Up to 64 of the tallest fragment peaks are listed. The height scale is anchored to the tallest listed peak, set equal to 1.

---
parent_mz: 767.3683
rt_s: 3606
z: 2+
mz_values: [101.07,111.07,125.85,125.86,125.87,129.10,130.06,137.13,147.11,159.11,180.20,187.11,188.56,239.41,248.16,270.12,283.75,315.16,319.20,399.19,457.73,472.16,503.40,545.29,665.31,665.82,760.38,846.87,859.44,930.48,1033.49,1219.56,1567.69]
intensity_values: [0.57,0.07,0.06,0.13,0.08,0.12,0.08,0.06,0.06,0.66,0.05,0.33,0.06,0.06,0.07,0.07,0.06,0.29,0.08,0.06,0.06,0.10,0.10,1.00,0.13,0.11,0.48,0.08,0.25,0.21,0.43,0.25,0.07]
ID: SVQWCAVSQPEATK 99%
Modifications: none | Chemical formula: C66H104N18O22S | Monoisotopic mass: 1532.7293 Da | Error: -4.7 ppm | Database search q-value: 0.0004 | Species: Homo sapiens | Precursor neutral mass: 1532.722 Da | Stretches of unproven order: S1-V2, S8-Q9, P10-E11
Matched peaks:
  147.11 y1
  248.16 y2
  319.20 y3
  545.29 y5
  760.38 y7
  859.44 y8
  930.48 y9
  1033.49 y10
  1219.56 y11
  187.11 b2
  315.16 b3
  129.10 y1-H2O
  665.31 y12-H2O++
  159.11 a2
  399.19 int. PEAT
  101.07 immonium Q

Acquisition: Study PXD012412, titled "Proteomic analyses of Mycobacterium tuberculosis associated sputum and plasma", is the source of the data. Species in the dataset: Mycobacterium tuberculosis and Homo sapiens. Experimental condition: extract: FASP tryptic digest. The digest was prepared with trypsin. Instrument: Q Exactive, HCD.